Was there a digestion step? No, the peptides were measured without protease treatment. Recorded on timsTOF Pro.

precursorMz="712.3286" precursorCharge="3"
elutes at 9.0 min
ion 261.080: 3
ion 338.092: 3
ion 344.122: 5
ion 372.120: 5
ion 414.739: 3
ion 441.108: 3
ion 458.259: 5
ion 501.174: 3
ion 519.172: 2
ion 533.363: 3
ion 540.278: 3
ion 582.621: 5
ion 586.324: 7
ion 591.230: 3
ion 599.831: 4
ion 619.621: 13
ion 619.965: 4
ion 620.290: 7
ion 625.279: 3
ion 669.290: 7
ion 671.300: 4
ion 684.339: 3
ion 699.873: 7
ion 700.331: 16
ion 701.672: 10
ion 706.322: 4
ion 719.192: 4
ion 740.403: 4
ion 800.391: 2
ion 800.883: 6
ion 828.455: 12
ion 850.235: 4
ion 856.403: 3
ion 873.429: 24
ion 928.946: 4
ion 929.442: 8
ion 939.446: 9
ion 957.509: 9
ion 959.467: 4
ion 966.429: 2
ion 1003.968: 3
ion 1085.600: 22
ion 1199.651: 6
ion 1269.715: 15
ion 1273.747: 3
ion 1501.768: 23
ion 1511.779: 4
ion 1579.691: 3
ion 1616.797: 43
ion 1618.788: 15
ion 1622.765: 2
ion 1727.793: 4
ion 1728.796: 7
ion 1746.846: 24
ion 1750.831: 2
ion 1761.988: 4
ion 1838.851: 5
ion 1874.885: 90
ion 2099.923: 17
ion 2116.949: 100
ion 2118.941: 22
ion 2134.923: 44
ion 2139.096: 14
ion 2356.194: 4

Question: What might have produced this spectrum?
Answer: EMEEDCEAIKENKQRPVS
Estimated confidence: 0.99
Lower-ranked matches: none

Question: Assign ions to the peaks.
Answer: 372.12 (b3-H2O); 414.74 (y7^2); 519.17 (b4); 582.62 (y15^3); 586.32 (y5); 699.87 (y12^2); 706.32 (parent-H2O^3); 719.19 (b6-H2O); 800.39 (y14-NH3^2); 828.46 (y7); 873.43 (y15^2); 928.95 (y16-H2O^2); 929.44 (y16-NH3^2); 957.51 (y8); 1085.60 (y9); 1269.72 (y11); 1501.77 (y13); 1616.80 (y14); 1728.80 (y15-NH3); 1874.89 (y16)